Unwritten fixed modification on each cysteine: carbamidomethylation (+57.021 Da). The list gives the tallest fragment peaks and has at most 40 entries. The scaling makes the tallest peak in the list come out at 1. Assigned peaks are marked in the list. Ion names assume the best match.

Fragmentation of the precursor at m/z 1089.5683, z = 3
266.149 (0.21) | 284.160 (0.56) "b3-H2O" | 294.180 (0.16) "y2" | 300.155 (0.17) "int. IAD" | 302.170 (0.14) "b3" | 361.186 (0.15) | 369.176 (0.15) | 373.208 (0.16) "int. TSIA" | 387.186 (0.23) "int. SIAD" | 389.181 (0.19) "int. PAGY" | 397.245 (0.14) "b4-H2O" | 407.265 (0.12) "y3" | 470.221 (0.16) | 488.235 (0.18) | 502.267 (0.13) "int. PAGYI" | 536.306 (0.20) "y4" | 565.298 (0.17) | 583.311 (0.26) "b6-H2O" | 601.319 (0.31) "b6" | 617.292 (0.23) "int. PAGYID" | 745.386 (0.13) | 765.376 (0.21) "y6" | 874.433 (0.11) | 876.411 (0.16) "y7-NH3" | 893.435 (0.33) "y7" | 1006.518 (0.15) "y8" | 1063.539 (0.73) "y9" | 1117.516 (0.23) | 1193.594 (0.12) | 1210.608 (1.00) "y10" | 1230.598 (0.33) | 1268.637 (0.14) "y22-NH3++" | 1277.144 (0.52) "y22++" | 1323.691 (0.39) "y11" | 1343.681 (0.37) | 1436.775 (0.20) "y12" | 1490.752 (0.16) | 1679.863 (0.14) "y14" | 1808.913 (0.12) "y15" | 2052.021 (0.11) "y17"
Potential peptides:
1. ITSIADIPAGYIDKENELIFGIQNDELFK [0.99]
Share of listed intensity explained: 74%
Bonds covered: 16 of 28
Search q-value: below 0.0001
Protein: Formate acetyltransferase (pfl, Q59934)
Position in protein: 79-107
Taxon: Streptococcus mutans
Observed mass: 3265.683 Da

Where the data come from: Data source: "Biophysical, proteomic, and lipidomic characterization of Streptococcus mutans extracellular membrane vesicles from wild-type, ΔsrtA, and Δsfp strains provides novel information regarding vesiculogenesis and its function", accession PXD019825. Source species: Streptococcus mutans serotype C. Experimental condition: material: cytoplasmic membrane; medium: Terleckyj defined medium; genotype: srtA deletion. Enzyme: trypsin. The mass spectrometer used for acquisition was Q Exactive HF.